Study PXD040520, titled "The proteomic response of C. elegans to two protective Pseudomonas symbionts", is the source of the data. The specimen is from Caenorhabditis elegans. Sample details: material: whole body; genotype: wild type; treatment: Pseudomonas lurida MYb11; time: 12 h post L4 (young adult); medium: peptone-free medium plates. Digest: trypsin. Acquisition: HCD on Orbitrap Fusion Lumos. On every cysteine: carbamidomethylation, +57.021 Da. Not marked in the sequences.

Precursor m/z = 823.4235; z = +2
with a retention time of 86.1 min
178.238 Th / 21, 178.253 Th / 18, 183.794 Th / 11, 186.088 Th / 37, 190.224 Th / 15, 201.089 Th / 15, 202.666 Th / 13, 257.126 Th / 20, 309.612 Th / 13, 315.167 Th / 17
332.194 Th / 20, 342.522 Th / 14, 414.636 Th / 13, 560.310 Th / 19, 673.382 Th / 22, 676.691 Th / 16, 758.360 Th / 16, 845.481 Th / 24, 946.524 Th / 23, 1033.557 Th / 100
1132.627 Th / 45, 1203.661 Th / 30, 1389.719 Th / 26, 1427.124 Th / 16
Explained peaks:
  332.194 y3
  560.310 y5
  845.481 y8
  946.524 y9
  1033.557 y10
  1132.627 y11
  1203.661 y12
  1389.719 y14
  186.088 b2
  257.126 b3
  315.167 y3-17
  201.089 EA internal
First choice: NAAGEAVSTATIEVQGK, probability 99%
Mods: none | Molecular formula: C68H116N20O27 | Monoisotopic mass: 1644.8319 Da | Precursor error: +0.3 ppm | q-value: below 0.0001 | Protein match: Kettin homolog (ketn-1, V6CLP5) | Protein's organism: Caenorhabditis elegans | Neutral mass: 1644.832 Da | Residues whose order the peaks leave open: N1-A2, G4-E5, A10-I12, E13-V14, Q15-K17